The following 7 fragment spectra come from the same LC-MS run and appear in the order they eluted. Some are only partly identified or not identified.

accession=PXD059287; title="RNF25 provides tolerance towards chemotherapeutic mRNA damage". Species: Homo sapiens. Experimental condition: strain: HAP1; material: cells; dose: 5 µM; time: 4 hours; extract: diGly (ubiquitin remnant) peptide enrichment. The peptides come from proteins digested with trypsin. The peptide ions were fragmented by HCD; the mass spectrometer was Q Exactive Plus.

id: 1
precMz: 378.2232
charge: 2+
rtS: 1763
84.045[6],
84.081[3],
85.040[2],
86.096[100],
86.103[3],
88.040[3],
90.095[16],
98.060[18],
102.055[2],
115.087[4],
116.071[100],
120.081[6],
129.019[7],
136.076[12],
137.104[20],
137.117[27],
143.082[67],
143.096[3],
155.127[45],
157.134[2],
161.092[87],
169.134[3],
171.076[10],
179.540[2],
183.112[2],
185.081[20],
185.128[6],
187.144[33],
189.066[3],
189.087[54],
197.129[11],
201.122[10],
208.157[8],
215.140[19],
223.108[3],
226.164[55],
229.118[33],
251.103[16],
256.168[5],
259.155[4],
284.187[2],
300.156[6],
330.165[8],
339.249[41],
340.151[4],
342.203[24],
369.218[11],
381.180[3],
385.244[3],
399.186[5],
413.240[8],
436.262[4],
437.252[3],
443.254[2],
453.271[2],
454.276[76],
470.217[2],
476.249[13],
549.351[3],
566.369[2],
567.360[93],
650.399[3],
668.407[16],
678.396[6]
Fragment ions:
155.13,y1+ +K(+8)
226.16,y2+ +A
339.25,y3+ +L
454.28,y4+ +D
567.36,y5+ +I
284.19,y5++
668.41,y6+ +T
189.09,b2+ +ST
137.12,y1-H2O+
436.26,y4-H2O+
437.25,y4-NH3+
549.35,y5-H2O+
650.40,y6-H2O+
171.08,b2-H2O+
399.19,b4-H2O+
161.09,a2+
369.22,precursor-H2O++
157.13,internal LA-CO
185.13,internal LA
187.14,internal TI-CO
197.13,internal TI-H2O
201.12,internal ID-CO
215.14,internal TI
229.12,internal ID
300.16,internal DLA
330.17,internal TID
342.20,internal IDL
413.24,internal IDLA
443.25,internal TIDL
86.10,immonium L/I
88.04,immonium D
Call: STIDLAK(+8)
Certainty: very high
Molecular formula: C26[13C]6H58N6[15N]2O12
Theoretical neutral mass: 754.4316 Da
Mass error: +0.3 ppm
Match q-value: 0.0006

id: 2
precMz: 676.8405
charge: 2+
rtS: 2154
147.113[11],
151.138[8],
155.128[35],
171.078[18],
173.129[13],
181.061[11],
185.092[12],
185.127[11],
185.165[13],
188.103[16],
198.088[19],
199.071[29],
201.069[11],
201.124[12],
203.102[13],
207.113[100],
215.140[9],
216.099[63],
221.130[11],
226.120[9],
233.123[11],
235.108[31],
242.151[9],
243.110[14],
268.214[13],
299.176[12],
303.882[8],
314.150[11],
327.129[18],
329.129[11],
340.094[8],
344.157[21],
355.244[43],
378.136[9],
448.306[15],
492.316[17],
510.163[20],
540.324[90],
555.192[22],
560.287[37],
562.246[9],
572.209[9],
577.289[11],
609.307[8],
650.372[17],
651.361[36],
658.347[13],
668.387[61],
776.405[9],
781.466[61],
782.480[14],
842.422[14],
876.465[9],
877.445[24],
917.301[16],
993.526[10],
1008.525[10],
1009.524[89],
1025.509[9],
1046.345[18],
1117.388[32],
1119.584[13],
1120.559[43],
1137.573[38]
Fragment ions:
155.13,y1+ +K[+8.0142]
268.21,y2+ +L
355.24,y3+ +S
540.32,y5+ +GQ
668.39,y6+ +Q
781.47,y7+ +L
1009.52,y8+ +C[+125.0477]
1137.57,y9+ +Q
216.10,b2+ +TN
344.16,b3+ +Q
572.21,b4+ +C[+125.0477]
650.37,y6-H2O+
651.36,y6-NH3+
1120.56,y9-NH3+
560.29,y9-H2O++
198.09,b2-H2O+
199.07,b2-NH3+
327.13,b3-NH3+
555.19,b4-NH3+
188.10,a2+
173.13,internal SL-CO
201.12,internal SL
242.15,internal LQ
243.11,internal NQ
Call: TNQC[+125.0477]LQGQSLK[+8.0142]
Certainty: high

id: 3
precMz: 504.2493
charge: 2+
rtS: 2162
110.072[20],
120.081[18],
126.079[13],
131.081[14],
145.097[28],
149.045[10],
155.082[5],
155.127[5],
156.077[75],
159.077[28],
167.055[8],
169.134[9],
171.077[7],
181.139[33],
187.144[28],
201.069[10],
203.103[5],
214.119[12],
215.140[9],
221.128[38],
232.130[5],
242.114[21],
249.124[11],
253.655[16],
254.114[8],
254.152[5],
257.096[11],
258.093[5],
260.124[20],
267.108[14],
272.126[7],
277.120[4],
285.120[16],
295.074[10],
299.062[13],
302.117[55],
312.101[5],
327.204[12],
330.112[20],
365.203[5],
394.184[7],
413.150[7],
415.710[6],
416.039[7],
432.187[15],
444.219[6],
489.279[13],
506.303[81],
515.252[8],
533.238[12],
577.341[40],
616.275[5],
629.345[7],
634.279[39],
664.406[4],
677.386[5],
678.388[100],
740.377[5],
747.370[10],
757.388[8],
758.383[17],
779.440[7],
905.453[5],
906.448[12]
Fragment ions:
181.14,y1+ +R[+6.0201]
506.30,y4+ +PLD
253.66,y4++
577.34,y5+ +A
678.39,y6+ +T
906.45,y7+ +C[+125.0477]
330.11,b2+ +TC[+125.0477]
489.28,y4-NH3+
312.10,b2-H2O+
413.15,b3-H2O+
302.12,a2+
Call: TC[+125.0477]TAPLDR[+6.0201]
Certainty: moderate

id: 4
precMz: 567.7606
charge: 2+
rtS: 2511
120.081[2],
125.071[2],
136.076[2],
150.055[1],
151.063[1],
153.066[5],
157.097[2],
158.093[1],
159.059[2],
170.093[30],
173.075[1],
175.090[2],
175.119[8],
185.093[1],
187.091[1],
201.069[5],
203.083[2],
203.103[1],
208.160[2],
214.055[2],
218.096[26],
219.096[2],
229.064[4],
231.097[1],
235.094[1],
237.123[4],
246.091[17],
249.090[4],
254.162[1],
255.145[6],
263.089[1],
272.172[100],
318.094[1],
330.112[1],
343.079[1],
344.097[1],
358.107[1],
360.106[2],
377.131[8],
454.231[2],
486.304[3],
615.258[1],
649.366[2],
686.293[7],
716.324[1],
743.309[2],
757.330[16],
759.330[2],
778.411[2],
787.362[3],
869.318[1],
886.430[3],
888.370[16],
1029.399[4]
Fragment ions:
208.16,y2+ +GK(+4)
454.23,y4+ +MD
716.32,y6+ +FD
787.36,y7+ +A
886.43,y8+ +V
249.09,b2+ +TM(ox)
185.09,b2-CH4SO+
120.08,immonium F
Call: TM(ox)VAFDMDGK(+4)
Certainty: moderate

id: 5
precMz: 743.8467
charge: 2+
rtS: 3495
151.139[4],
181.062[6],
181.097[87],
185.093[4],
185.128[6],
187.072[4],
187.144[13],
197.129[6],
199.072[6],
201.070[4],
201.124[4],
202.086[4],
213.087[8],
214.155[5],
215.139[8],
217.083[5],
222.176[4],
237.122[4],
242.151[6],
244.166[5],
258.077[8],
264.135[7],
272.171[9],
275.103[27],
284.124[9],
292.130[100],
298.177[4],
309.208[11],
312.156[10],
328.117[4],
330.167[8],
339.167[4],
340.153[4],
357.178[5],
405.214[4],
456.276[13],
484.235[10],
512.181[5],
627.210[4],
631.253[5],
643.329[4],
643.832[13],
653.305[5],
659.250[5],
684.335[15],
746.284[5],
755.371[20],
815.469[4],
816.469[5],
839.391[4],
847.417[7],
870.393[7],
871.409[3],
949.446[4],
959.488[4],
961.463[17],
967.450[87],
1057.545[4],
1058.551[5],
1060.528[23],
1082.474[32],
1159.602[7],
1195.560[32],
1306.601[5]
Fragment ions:
151.14,y1+ +K[+4.0251]
222.18,y2+ +A
309.21,y3+ +S
456.28,y4+ +F
684.34,y5+ +C[+125.0477]
755.37,y6+ +A
870.39,y7+ +D
967.45,y8+ +P
1082.47,y9+ +D
1195.56,y10+ +I
292.13,b2+ +YQ
405.21,b3+ +I
949.45,y8-H2O+
1306.60,y11-NH3+
653.31,y11-H2O++
275.10,b2-NH3+
264.14,a2+
185.09,internal DP-CO
187.07,internal DA
213.09,internal DP
214.16,internal QI-CO
242.15,internal QI
284.12,internal PDA
328.12,internal DPD
357.18,internal QID
512.18,internal PDAC[+125.0477]
659.25,internal PDAC[+125.0477]F
746.28,internal PDAC[+125.0477]FS
Call: YQIDPDAC[+125.0477]FSAK[+4.0251]
Certainty: high

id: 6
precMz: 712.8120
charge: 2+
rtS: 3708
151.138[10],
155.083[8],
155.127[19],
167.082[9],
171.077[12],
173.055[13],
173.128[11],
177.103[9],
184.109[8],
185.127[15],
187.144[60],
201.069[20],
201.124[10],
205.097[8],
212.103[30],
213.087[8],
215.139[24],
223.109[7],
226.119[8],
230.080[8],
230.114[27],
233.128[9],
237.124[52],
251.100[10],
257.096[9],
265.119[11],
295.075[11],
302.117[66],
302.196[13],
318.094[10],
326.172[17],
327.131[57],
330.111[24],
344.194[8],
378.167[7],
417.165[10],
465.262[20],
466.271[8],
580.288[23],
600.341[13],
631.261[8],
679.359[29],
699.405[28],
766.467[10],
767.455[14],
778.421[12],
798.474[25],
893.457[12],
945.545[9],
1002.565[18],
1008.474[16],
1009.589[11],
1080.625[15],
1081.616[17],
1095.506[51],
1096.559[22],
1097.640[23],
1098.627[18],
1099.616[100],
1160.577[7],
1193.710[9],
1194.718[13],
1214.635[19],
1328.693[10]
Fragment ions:
155.13,y1+ +K[+8.0142]
302.20,y2+ +F
465.26,y3+ +Y
580.29,y4+ +D
679.36,y5+ +V
778.42,y6+ +V
893.46,y7+ +D
1008.47,y8+ +D
1095.51,y9+ +S
330.11,b2+ +TC[+125.0477]
302.12,a2+
318.09,internal SDD
378.17,internal VDY
417.17,internal SDDV
Call: TC[+125.0477]SDDVVDYFK[+8.0142]
Certainty: high

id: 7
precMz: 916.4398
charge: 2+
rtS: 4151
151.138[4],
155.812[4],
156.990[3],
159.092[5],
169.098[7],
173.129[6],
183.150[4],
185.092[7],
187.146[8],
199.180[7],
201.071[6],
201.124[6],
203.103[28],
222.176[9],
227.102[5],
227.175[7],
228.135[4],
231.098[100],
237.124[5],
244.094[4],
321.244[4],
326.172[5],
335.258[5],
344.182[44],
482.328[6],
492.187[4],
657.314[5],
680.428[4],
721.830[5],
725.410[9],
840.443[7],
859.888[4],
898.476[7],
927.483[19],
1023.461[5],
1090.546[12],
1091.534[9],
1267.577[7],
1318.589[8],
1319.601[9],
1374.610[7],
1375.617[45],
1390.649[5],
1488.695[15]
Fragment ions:
151.14,y1+ +K[+4.0251]
222.18,y2+ +A
335.26,y3+ +L
482.33,y4+ +F
725.41,y6+ +QD
840.44,y7+ +D
927.48,y8+ +S
1090.55,y9+ +Y
1318.59,y10+ +C[+125.0477]
1375.62,y11+ +G
1488.70,y12+ +L
231.10,b2+ +TE
344.18,b3+ +L
326.17,b3-H2O+
203.10,a2+
199.18,internal LL-CO
227.18,internal LL
244.09,internal DQ
1319.60,y10+ isotope
Call: TELLGC[+125.0477]YSDQDFLAK[+4.0251]
Certainty: high